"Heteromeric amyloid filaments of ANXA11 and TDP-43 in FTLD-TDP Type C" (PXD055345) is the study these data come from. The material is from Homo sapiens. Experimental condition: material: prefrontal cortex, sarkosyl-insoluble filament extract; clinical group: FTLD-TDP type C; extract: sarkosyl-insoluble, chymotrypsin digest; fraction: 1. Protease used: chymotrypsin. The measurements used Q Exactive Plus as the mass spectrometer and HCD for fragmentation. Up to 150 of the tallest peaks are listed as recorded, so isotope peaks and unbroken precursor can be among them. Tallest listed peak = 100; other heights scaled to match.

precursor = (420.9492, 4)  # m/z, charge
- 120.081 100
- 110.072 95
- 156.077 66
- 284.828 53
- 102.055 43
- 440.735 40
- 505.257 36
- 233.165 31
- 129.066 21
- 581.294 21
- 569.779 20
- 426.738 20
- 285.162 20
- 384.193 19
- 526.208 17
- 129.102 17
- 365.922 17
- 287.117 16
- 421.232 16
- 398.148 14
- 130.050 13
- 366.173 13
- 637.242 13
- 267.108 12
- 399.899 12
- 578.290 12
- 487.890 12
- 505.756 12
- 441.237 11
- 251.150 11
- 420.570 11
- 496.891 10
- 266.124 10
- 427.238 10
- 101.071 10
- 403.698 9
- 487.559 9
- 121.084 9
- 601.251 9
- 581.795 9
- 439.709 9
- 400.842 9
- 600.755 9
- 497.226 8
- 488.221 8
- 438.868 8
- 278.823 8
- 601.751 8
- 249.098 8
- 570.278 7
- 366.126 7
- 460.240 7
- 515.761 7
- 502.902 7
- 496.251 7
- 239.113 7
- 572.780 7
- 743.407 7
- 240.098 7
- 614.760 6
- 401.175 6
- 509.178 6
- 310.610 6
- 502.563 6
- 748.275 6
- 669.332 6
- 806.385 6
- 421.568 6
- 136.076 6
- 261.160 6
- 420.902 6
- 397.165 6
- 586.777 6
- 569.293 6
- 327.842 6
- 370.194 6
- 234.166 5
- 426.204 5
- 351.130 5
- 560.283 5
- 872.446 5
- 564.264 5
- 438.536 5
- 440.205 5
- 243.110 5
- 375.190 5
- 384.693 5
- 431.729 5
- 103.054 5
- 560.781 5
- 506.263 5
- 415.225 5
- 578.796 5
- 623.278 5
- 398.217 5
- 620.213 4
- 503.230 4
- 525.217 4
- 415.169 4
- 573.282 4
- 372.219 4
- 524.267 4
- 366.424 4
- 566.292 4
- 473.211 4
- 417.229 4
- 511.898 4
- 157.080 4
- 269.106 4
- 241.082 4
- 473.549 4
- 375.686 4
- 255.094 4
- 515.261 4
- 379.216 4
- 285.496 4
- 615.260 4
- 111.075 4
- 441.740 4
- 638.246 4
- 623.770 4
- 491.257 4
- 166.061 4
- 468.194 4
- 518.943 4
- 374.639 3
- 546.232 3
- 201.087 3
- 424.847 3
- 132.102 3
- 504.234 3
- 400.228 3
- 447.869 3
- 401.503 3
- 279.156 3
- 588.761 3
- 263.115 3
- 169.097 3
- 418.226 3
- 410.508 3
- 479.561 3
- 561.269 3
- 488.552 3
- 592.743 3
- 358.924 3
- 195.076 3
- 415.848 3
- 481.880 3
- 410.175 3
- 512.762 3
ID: HEKRSELEEQQMH (confident, 99%)
Mods: none
Theoretical neutral mass: 1679.7686 Da
Precursor error: -0.5 ppm
Explained intensity: 33%
Protein's organism: Homo sapiens
Cleavage: one end was not made by the enzyme
Residues whose order the peaks leave open: H1-E2, K3-E6
Fragment ions: y1 at 156.077 | y2 at 287.117 | b2 at 267.108 | b6 2+ at 384.193 | b7 2+ at 440.735 | b8 2+ at 505.257 | b9 2+ at 569.779 | y2-H2O at 269.106 | y3-H2O at 397.165 | y3-NH3 at 398.148 | y4-NH3 at 526.208 | b2-H2O at 249.098 | b6-H2O 2+ at 375.190 | b7-H2O 2+ at 431.729 | b8-H2O 2+ at 496.251 | b9-NH3 2+ at 561.269 | a2 at 239.113 | imm(Q) at 101.071 | imm(E) at 102.055 | imm(H) at 110.072 | imm(H) M+1 at 111.075 | y1 M+1 at 157.080 | b6 2+ M+1 at 384.693 | b7 2+ M+1 at 441.237 | b7 2+ M+2 at 441.740 | b8 2+ M+1 at 505.756 | b9 2+ M+1 at 570.278